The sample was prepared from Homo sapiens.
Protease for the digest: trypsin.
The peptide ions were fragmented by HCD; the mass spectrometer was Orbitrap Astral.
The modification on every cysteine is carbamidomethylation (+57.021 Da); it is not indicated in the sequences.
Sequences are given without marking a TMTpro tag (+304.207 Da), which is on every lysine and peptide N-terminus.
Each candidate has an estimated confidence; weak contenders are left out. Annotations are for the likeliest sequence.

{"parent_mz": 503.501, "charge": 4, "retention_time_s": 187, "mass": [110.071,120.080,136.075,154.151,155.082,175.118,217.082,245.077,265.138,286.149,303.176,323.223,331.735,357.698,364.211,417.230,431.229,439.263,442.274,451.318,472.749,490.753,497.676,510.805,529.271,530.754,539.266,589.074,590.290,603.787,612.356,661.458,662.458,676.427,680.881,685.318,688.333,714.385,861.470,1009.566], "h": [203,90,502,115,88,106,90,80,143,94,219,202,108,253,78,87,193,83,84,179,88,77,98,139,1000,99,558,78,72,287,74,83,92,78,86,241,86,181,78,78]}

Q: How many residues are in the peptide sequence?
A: A total of 14 residues.

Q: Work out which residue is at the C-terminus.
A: R, arginine.

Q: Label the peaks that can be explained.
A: 175.118 [y1+ +R], 303.176 [y2+ +Q], 529.271 [y4+ +PE], 265.138 [y4++], 442.274 [b1+ +H], 714.385 [b4+ +SGQ], 357.698 [b4++], 431.229 [b5++ +F], 539.266 [b7++ +TD], 603.787 [b8++ +E], 685.318 [b9++ +Y], 286.149 [y2-NH3+], 472.749 [b6-H2O++], 530.754 [b7-NH3++], 217.082 [int(TD)], 245.077 [int(DE)], 110.071 [imm. H], 120.080 [imm. F], 136.075 [imm. Y]

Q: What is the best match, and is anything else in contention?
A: HSGQFTDEYLPEQR (prob. 99%)

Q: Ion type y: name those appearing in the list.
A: y1, y2 and y4.

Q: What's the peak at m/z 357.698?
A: The m/z 357.698 peak is b4++, meaning the first 4 residues (HSGQ), charge 2+.